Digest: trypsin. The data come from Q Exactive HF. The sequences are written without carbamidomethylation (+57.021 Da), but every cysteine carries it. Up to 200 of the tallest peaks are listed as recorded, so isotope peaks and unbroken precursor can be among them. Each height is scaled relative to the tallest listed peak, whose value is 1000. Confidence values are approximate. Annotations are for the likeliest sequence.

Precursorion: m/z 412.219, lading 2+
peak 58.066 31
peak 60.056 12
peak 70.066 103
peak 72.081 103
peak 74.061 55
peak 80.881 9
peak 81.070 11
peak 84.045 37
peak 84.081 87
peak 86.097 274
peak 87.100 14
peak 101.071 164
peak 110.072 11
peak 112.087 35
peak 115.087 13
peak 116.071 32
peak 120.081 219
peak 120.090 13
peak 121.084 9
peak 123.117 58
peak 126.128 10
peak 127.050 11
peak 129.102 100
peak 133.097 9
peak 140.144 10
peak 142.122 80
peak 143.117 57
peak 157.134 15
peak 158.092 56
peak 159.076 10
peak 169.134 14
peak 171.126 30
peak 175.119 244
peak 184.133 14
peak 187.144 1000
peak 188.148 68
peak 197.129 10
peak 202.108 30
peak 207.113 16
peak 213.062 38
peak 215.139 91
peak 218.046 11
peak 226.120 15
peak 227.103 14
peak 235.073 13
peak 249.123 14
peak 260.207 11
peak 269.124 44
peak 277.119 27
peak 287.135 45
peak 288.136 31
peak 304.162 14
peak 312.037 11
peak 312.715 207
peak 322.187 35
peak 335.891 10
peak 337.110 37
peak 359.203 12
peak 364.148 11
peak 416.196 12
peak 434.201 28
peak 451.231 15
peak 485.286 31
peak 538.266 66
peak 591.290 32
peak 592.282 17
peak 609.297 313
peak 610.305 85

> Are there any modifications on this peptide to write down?
No modifications to list.

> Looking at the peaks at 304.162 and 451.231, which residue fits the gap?
Measured gap 147.069 versus residue mass 147.068: a match to phenylalanine (F).

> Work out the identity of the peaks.
ion	m/z
y1+	175.119
y2+	304.162
y3+	451.231
y4+	538.266
y5+	609.297
b2+	215.139
y1-NH3+	158.092
y2-NH3+	287.135
y3-NH3+	434.201
y5-H2O+	591.290
b2-H2O+	197.129
a1+	74.061
a2+	187.144
AS internal	159.076
FE-CO internal	249.123
FE internal	277.119
SFE internal	364.148
E-H2O immonium	84.045
L/I immonium	86.097
R-NH3 immonium	112.087
F immonium	120.081
L/I immonium isotope	87.100
F immonium isotope	121.084
a2+ isotope	188.148
y5+ isotope	610.305

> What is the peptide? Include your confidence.
  TLASFER, probability 0.98

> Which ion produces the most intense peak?
m/z: 187.144 | Ion: a2+ | Description: the first 2 residues (TL), charge 1+, minus CO

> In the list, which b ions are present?
b2.